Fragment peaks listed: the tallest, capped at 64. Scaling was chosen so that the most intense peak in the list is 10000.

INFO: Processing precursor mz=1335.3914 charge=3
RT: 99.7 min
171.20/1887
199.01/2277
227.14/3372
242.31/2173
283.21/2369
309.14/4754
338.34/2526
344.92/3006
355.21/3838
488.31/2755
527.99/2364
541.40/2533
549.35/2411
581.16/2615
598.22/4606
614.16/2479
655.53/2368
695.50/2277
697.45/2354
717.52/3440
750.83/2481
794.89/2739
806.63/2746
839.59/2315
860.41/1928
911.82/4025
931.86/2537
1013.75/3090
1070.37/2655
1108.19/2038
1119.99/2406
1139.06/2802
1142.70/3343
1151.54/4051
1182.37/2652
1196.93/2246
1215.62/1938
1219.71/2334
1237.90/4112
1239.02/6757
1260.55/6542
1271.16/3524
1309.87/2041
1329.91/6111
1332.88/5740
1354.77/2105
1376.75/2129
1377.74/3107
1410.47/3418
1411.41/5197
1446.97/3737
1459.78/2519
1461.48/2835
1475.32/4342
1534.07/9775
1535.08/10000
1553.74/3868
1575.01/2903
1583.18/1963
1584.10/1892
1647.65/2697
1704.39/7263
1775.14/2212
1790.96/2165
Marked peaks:
y5: 541.40
y9: 1013.75
y12 +APQ: 1309.87
y12++: 655.53
y17: 1790.96
y21++: 1151.54
y22++ +E: 1215.62
y25++ +NFE: 1410.47
y27++ +FV: 1534.07
y28++ +V: 1583.18
y29++ +Q: 1647.65
y30++ +L: 1704.39
b2 +II: 227.14
b3 +Q: 355.21
b5 +DQ: 598.22
b7 +LQ: 839.59
y2-H2O: 242.31
b3-NH3: 338.34
b5-NH3: 581.16
a2: 199.01
Proposed peptide: IIQDQLQVFVNFEEPRKEEAAPLAPQLPFN(+0.98)PALLK
Est. probability: 0.30
Runners-up: IIQDQLQVFVNFEEPR(+0.98)KEEAAPLAPQLPFNPALLK, probability 0.25; IIQDQLQVFVNFEEPRKEEAAPLAPQ(+0.98)LPFNPALLK, probability 0.20
Neutral mass: 4003.152 Da

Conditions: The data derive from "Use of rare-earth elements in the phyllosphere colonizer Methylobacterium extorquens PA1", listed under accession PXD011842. Species sampled: Methylorubrum extorquens PA1. Recorded for this sample: strain: PA1; material: bacterial cells. Protease for the digest: trypsin. Mass spectrometer: Orbitrap Fusion. Fragmentation method: HCD. Expect fragment mass errors of up to 0.5 m/z.